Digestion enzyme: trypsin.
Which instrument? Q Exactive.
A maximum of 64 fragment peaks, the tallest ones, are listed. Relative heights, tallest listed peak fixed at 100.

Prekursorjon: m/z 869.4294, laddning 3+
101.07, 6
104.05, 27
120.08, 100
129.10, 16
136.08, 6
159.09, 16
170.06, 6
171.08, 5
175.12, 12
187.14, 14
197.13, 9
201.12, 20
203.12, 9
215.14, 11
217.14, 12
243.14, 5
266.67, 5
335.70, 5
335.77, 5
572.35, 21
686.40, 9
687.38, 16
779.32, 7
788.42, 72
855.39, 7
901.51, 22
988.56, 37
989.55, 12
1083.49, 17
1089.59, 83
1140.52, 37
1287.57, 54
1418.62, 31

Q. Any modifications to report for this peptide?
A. No.

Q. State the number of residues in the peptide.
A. 24 residues.

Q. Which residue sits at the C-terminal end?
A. The residue is arginine (R).

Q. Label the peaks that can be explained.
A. 175.12 = y1 +R, 572.35 = y5, 687.38 = y6 +D, 788.42 = y7 +T, 901.51 = y8 +I, 988.56 = y9 +S, 1089.59 = y10 +T, 855.39 = b8, 1083.49 = b10 +EV, 1140.52 = b11 +G, 1287.57 = b12 +F, 1418.62 = b13 +M, 217.14 = a2, 187.14 = internal-IT-CO, 197.13 = internal-IT-H2O, 201.12 = internal-VT, 215.14 = internal-IT, 104.05 = M immonium, 120.08 = F immonium

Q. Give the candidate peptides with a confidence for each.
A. IMVAGHMDEVGFMVTSITDNGLLR (0.99)

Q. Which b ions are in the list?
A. b8, b10, b11, b12 and b13.

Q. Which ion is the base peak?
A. You are looking at F immonium at m/z 120.08, which corresponds to the immonium ion of phenylalanine.

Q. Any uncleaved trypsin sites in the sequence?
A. None.